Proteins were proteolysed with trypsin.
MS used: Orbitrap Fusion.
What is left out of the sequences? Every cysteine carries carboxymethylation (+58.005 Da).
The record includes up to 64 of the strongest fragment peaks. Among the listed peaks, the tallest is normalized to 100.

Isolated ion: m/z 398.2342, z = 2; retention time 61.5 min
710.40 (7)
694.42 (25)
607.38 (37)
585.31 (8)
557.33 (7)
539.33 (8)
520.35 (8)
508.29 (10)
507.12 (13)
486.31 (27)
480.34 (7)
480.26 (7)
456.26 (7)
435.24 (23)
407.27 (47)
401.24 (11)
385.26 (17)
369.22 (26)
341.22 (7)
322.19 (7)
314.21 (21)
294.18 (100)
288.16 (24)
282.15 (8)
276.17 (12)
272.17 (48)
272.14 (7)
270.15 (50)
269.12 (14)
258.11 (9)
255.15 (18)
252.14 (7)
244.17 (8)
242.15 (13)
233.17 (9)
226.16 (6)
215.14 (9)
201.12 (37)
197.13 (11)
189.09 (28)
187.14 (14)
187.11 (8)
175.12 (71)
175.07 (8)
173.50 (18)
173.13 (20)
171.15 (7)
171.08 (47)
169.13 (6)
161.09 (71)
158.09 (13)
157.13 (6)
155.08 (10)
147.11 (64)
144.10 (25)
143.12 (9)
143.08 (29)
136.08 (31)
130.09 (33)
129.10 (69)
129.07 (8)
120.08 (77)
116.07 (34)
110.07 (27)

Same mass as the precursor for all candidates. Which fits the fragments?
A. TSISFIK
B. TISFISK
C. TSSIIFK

The peptide is TSSIIFK (C). Matched fragment ions of the b and y series: 5 for A, 3 for B and 7 for C.

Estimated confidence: 99%
Fragment ions:
120.08: imm(F)
129.10: y1-18
130.09: y1-17
147.11: y1
161.09: a2
171.08: b2-18
189.09: b2
258.11: b3-18
270.15: int SSI-18
276.17: y2-18
288.16: int SSI
294.18: y2
314.21: int SII
401.24: int SSII
407.27: y3
520.35: y4
607.38: y5
694.42: y6